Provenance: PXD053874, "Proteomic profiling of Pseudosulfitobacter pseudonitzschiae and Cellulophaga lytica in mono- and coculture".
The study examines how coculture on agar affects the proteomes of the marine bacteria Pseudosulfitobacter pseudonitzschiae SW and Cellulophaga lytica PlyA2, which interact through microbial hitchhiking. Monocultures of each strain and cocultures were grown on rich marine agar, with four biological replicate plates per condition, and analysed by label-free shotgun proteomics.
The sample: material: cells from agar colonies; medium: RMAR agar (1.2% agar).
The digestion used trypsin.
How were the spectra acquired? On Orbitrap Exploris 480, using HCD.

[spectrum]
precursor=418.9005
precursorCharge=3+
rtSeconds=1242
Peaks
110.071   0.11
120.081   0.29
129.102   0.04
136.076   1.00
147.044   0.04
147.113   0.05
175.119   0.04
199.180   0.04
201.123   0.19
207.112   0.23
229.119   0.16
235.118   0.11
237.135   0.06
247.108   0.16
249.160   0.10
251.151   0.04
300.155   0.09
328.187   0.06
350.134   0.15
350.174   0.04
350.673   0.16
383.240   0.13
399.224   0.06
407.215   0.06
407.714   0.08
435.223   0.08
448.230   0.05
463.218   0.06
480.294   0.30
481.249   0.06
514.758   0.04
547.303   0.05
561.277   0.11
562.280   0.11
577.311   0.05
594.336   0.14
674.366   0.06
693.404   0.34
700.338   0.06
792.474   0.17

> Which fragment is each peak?
ion	m/z
imm(Y)	136.08
y6+	693.40
y4+	480.29
a2+	207.11
int(DL-CO)	201.12
y7+	792.47
int(DL)	229.12
b3+	350.13
y5+	594.34
y3+	383.24
imm(H)	110.07
int(PH)	235.12
int(ADL)	300.16
a4+	435.22
b4+	463.22
int(DLV)	328.19
int(HV)	237.14
int(ADLV)	399.22
y1+	147.11
int(VNPH)	448.23
y5-NH3+	577.31
y1-H2O+	129.10

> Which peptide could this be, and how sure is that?
YADLVVNPHVK (99%)